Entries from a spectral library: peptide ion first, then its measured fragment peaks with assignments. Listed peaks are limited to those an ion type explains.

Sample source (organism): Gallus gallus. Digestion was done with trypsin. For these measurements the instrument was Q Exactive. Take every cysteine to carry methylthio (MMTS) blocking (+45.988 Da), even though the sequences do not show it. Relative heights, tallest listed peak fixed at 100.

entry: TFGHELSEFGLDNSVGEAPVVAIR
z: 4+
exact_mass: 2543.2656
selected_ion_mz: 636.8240
Ion at 102.055, int. 21 (immonium E)
Ion at 110.072, int. 18 (immonium H)
Ion at 120.081, int. 69 (immonium F)
Ion at 175.119, int. 29 (y1)
Ion at 197.127, int. 19 (PV internal)
Ion at 327.718, int. 38 (y6++)
Ion at 359.237, int. 14 (y3)
Ion at 458.309, int. 39 (y4)
Ion at 557.380, int. 20 (y5)
Ion at 572.245, int. 11 (b5)
Ion at 654.430, int. 100 (y6)
Ion at 685.331, int. 18 (b6)
Ion at 725.469, int. 21 (y7)
Ion at 767.840, int. 14 (b14++)
Ion at 901.408, int. 24 (b8)
Ion at 911.532, int. 71 (y9)
Ion at 1048.463, int. 11 (b9)
Ion at 1105.495, int. 18 (b10)
Match probability: 0.99

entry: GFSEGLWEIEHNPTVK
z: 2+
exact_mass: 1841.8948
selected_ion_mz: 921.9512
Ion at 120.081, int. 44 (immonium F)
Ion at 147.111, int. 36 (y1)
Ion at 159.092, int. 34 (immonium W)
Ion at 177.102, int. 41 (a2)
Ion at 205.097, int. 32 (b2)
Ion at 217.084, int. 21 (SE internal)
Ion at 292.129, int. 25 (b3)
Ion at 444.278, int. 64 (y4)
Ion at 558.326, int. 34 (y5)
Ion at 573.270, int. 18 (b6-H2O)
Ion at 626.818, int. 23 (y10++)
Ion at 695.391, int. 36 (y6)
Ion at 711.877, int. 23 (y12++)
Ion at 819.914, int. 25 (y14++)
Ion at 824.428, int. 39 (y7)
Ion at 937.510, int. 45 (y8)
Ion at 1066.553, int. 58 (y9)
Ion at 1252.630, int. 100 (y10)
Ion at 1422.728, int. 32 (y12)
Match probability: 0.99

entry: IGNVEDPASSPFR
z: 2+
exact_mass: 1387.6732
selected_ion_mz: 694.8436
Ion at 120.081, int. 21 (immonium F)
Ion at 143.118, int. 7 (a2)
Ion at 169.098, int. 11 (PA internal)
Ion at 171.111, int. 17 (b2)
Ion at 175.119, int. 23 (y1)
Ion at 214.119, int. 6 (NV internal)
Ion at 271.141, int. 8 (GNV internal)
Ion at 285.156, int. 33 (b3)
Ion at 322.187, int. 6 (y2)
Ion at 419.239, int. 6 (y3)
Ion at 506.270, int. 8 (y4)
Ion at 761.395, int. 100 (y7)
Ion at 876.421, int. 19 (y8)
Ion at 1005.464, int. 39 (y9)
Ion at 1104.524, int. 10 (y10)
Match probability: 0.99